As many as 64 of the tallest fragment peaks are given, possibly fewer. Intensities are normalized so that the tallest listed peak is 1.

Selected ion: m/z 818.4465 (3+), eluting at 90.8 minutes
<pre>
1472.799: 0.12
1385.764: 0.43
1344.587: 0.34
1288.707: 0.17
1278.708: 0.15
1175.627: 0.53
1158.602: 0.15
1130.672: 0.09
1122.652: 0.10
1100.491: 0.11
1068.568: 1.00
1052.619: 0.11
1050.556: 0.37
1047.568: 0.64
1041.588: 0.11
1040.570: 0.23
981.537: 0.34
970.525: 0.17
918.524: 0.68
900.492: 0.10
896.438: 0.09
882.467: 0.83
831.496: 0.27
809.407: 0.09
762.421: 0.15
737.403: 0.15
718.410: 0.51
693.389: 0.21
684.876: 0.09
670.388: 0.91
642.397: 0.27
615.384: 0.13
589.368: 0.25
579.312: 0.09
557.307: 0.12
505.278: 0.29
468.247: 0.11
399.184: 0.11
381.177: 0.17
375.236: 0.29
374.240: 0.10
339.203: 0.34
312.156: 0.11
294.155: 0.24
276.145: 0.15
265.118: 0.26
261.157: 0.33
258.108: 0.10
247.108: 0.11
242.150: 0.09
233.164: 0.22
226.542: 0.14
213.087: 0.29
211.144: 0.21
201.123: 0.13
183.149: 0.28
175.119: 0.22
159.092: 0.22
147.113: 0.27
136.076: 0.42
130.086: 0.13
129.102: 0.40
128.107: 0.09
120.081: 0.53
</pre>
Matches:
* RIEASIPDVSPLQESIETISLR (confidence 99%)
PTMs: none; Elemental formula: C106H181N29O37; Calculated monoisotopic mass: 2452.3173 Da; Precursor error: +0.1 ppm; Backbone bonds with an ion: 14 of 21; Residues the ladder does not order: R1-S5, P7-D8, T18-I19, S20-L21
Annotation: y1 175.119; y3 375.236; y5 589.368; y6 718.410; y7 831.496; y8 918.524; y9 1047.568; y10 1175.627; y11 1288.707; y12 1385.764; y12++ 693.389; y13 1472.799; b5 557.307; b6 670.388; b8 882.467; b9 981.537; b10 1068.568; b12 1278.708; y10-NH3 1158.602; y10-H2O++ 579.312; y12-NH3++ 684.876; b10-H2O 1050.556; a6 642.397; a10 1040.570; int IP-CO 183.149; int SI 201.123; int IP 211.144; int PD 213.087; int LQ 242.150; int QE 258.108; int PDV 312.156; int PLQ 339.203; int PDVS 399.184; int PLQE 468.247

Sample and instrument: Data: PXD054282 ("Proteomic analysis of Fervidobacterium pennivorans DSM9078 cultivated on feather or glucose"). Species sampled: Fervidobacterium pennivorans DSM 9078. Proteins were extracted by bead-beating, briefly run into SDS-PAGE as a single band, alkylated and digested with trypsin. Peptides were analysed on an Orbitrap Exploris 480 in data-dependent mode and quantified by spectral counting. Experimental condition: strain: DSM 9078; genome: CP003260. Digestion of the proteins employed trypsin. The experiment used Orbitrap Exploris 480 as its mass spectrometer.